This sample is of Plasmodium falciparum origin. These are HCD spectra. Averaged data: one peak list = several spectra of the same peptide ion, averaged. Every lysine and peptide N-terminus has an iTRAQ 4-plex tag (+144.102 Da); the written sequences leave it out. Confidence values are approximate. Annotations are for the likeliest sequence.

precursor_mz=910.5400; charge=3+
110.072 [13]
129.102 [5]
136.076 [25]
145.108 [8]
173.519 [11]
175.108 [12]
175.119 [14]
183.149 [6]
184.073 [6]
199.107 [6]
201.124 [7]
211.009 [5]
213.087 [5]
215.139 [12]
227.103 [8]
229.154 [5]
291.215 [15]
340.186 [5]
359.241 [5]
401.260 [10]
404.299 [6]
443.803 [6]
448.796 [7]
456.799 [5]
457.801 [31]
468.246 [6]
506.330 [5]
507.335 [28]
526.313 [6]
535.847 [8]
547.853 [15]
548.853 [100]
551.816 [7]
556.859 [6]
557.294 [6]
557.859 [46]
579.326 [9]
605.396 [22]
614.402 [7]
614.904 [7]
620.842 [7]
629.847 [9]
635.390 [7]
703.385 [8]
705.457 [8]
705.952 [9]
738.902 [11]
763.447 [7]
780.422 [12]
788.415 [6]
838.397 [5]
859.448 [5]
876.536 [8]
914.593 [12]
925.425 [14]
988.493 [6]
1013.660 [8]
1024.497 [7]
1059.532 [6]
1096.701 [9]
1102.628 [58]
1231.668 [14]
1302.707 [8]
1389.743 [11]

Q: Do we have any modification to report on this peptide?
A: No, there is none to report.

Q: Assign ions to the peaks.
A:
175.119  y1 +R
359.241  y3 +AL
635.390  y5 +YI
763.447  y6 +Q
876.536  y7 +I
1102.628  y9 +PE
551.816  y9^2+
1231.668  y10 +E
1302.707  y11 +A
1389.743  y12 +S
401.260  b5^2+
914.593  b6 +L
457.801  b6^2+
1013.660  b7 +V
507.335  b7^2+
557.859  b8^2+ +T
614.402  b9^2+ +L
448.796  b6-H2O^2+
1096.701  b8-H2O
548.853  b8-H2O^2+
605.396  b9-H2O^2+
705.457  b11-H2O^2+
705.952  b11-NH3^2+
199.107  internal EP-CO
201.124  internal LS
215.139  internal TL
227.103  internal EP
340.186  internal PEI
468.246  internal PEIQ
136.076  imm Y
145.108  whole tag
614.904  b9^2+ 13C

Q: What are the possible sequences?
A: KLSPSLVTLLSAEPEIQYIALR (prob. 0.99)

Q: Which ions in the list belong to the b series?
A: b5, b6, b7, b8 and b9.